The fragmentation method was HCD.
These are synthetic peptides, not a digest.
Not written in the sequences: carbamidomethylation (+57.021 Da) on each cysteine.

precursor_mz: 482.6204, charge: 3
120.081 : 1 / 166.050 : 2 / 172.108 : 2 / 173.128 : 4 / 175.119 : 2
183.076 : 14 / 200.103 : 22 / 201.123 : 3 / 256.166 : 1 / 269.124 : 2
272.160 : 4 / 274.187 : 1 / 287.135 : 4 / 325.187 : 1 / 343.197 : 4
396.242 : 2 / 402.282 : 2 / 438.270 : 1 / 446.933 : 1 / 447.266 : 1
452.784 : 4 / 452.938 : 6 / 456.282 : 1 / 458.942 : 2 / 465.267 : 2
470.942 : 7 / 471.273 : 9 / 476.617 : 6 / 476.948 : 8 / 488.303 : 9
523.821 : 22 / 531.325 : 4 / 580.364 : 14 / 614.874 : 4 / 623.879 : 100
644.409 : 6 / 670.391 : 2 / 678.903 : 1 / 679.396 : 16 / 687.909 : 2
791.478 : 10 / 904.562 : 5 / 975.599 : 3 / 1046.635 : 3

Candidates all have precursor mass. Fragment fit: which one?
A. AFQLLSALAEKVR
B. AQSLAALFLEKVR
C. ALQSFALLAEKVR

Option B: AQSLAALFLEKVR.

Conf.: 99%
Fragment matches: 120.081 = F immonium | 172.108 = a2 | 173.128 = internal-SL-28 | 175.119 = y1 | 183.076 = b2-17 | 200.103 = b2 | 201.123 = internal-SL | 256.166 = internal-LAA | 269.124 = b3-18 | 272.160 = internal-SLA | 274.187 = y2 | 287.135 = b3 | 343.197 = internal-SLAA | 396.242 = y6^2+ | 402.282 = y3 | 452.784 = y7^2+ | 458.942 = y12^3+ | 476.617 = parent-18^3+ | 476.948 = parent-17^3+ | 488.303 = y8^2+ | 523.821 = y9^2+ | 531.325 = y4 | 580.364 = y10^2+ | 614.874 = y11-18^2+ | 623.879 = y11^2+ | 644.409 = y5 | 678.903 = y12-18^2+ | 679.396 = y12-17^2+ | 687.909 = y12^2+ | 791.478 = y6 | 904.562 = y7 | 975.599 = y8 | 1046.635 = y9